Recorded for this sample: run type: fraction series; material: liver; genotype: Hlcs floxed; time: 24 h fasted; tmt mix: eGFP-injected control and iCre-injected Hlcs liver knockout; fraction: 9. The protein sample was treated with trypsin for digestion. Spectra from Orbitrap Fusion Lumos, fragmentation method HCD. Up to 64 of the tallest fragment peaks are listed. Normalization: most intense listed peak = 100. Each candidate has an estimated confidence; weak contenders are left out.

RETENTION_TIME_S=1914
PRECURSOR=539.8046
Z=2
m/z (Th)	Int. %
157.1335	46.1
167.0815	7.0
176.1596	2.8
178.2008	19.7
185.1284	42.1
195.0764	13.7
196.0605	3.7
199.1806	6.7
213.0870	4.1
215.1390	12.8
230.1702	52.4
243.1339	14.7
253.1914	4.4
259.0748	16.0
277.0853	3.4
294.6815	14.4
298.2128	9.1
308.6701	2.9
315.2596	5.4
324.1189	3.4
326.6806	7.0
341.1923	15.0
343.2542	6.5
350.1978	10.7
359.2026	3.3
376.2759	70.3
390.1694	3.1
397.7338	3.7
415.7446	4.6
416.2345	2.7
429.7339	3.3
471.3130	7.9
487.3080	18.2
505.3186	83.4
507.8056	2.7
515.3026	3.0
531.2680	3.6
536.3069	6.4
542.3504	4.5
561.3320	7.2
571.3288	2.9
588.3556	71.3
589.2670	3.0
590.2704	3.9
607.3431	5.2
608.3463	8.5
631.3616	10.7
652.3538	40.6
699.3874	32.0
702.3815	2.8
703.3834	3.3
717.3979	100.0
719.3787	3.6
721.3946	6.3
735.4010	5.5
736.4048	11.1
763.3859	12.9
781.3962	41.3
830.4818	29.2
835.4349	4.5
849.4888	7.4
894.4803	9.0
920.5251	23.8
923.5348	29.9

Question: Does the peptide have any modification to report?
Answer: Yes, modified as follows: oxidation on M5 and a TMT 6/10/11-plex tag on K7.

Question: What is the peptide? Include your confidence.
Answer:
1) ALIEM[Oxidation]EK[TMT6plex]: firm

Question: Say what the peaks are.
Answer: a2 = 157.1335, b2 = 185.1284, whole tag = 230.1702, b3 = 298.2128, y1 = 376.2759, int(IEM[Oxidation]) = 390.1694, y2-H2O = 487.3080, y2 = 505.3186, p-CH4SO^2 = 507.8056, y3-CH4SO = 588.3556, y3 = 652.3538, y4-CH4SO = 717.3979, y4-H2O = 763.3859, y4 = 781.3962, y5-CH4SO = 830.4818, y5 = 894.4803

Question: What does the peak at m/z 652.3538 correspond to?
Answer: At m/z 652.3538 the ion is y3, which denotes the last 3 residues (MEK), charge 1+.